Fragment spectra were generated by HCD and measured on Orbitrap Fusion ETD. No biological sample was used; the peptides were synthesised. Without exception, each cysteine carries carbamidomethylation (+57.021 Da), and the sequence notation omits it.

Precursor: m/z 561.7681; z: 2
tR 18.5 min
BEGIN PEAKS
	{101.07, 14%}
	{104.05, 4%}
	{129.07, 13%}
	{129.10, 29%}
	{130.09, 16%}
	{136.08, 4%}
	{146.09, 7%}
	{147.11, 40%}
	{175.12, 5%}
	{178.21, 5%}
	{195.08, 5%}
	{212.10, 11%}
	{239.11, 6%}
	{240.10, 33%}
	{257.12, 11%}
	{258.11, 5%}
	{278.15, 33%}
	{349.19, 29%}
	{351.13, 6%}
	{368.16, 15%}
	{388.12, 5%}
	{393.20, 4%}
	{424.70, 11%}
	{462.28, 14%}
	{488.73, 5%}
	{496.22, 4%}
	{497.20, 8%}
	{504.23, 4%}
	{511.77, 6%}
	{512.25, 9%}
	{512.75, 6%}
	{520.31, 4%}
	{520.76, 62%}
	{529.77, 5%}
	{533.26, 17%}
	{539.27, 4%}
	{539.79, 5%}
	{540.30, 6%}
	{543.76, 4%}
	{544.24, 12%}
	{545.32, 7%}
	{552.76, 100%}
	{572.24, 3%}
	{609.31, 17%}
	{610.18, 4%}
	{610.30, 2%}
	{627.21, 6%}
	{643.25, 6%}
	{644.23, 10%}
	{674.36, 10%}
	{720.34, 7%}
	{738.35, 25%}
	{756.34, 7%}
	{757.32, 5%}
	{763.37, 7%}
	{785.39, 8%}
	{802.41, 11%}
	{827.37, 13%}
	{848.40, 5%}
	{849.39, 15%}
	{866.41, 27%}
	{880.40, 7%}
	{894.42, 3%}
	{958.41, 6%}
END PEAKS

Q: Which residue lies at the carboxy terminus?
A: K, lysine.

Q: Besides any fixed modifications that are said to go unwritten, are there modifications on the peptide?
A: Yes - oxidation on M5.

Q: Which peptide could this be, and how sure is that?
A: QQQEM[+15.9949]LAMK (99%)

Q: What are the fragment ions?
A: 101.07 is a1+, 104.05 is Imm-M, 129.10 is y1-H2O+, 130.09 is y1-NH3+, 147.11 is y1+, 239.11 is b2-H2O+, 240.10 is b2-NH3+, 257.12 is b2+, 258.11 is int. QE, 278.15 is y2+, 349.19 is y3+, 368.16 is b3-NH3+, 424.70 is y7-H2O++, 462.28 is y4+, 488.73 is y8-H2O++, 496.22 is b4-H2O+, 497.20 is b4-NH3+, 529.77 is precursor-CH4SO++, 552.76 is precursor-H2O++, 609.31 is y5+, 643.25 is b5-H2O+, 644.23 is b5-NH3+, 674.36 is y6-CH4SO+, 720.34 is y6-H2O+, 738.35 is y6+, 756.34 is b6-H2O+, 757.32 is b6-NH3+, 802.41 is y7-CH4SO+, 827.37 is b7-H2O+, 848.40 is y7-H2O+, 849.39 is y7-NH3+, 866.41 is y7+, 958.41 is b8-H2O+

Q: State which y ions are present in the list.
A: y1, y2, y3, y4, y5, y6 and y7.

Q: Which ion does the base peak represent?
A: m/z 552.76: precursor-H2O++, the whole peptide after loss of water.